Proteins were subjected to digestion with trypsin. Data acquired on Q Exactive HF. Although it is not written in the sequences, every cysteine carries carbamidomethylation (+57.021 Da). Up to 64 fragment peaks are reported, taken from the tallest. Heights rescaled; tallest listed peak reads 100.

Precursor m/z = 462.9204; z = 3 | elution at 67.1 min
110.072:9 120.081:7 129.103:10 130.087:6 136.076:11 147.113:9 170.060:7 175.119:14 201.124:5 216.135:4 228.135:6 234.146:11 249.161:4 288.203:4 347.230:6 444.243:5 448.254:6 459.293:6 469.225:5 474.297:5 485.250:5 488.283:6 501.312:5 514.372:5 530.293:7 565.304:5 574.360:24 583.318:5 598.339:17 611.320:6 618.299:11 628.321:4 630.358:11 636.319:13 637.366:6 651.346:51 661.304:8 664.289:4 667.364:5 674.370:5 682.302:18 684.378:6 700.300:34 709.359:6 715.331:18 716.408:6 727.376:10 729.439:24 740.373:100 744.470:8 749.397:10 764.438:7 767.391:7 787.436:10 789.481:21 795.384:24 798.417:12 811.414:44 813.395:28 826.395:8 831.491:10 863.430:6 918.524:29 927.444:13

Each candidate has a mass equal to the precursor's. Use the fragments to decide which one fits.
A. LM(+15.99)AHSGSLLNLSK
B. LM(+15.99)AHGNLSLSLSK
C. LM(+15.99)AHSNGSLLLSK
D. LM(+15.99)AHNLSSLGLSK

Option A: LM(+15.99)AHSGSLLNLSK.

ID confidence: 0.99
Assignments:
m/z 147.113: y1
m/z 234.146: y2
m/z 347.230: y3
m/z 574.360: y5
m/z 831.491: y8
m/z 918.524: y9
m/z 469.225: b4
m/z 700.300: b7
m/z 813.395: b8
m/z 129.103: y1-H2O
m/z 130.087: y1-NH3
m/z 216.135: y2-H2O
m/z 444.243: y4-NH3
m/z 628.321: y12-H2O²⁺
m/z 682.302: b7-H2O
m/z 749.397: b8-CH4SO
m/z 795.384: b8-H2O
m/z 110.072: immonium H